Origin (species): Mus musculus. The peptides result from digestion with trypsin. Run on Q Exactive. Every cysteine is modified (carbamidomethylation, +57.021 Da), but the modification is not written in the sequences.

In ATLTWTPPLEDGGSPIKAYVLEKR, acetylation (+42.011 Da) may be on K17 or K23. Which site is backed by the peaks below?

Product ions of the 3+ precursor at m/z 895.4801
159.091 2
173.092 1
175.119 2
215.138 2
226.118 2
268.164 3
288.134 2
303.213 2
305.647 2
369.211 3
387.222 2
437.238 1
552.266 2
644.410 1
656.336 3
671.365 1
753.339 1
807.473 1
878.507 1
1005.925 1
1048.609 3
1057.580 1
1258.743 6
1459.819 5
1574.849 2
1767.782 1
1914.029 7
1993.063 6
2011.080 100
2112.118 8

The modified residue is K17: ATLTWTPPLEDGGSPIK[+42.0106]AYVLEKR. Placement on K17 fits y2 at 303.213, y5 at 644.410 and y7 at 878.507; placement on K23 does not.

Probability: 0.99
Marked peaks:
- 159.091: imm. W
- 173.092: b2
- 175.119: y1
- 215.138: TL internal
- 268.164: b3-H2O
- 288.134: TW internal
- 303.213: y2
- 369.211: b4-H2O
- 387.222: b4
- 437.238: PPLE internal
- 552.266: PPLED internal
- 644.410: y5
- 656.336: b6-H2O
- 807.473: y6
- 878.507: y7
- 1048.609: y8
- 1258.743: y10
- 1459.819: y13
- 1574.849: y14
- 1914.029: y17
- 1993.063: y18-H2O
- 2011.080: y18
- 2112.118: y19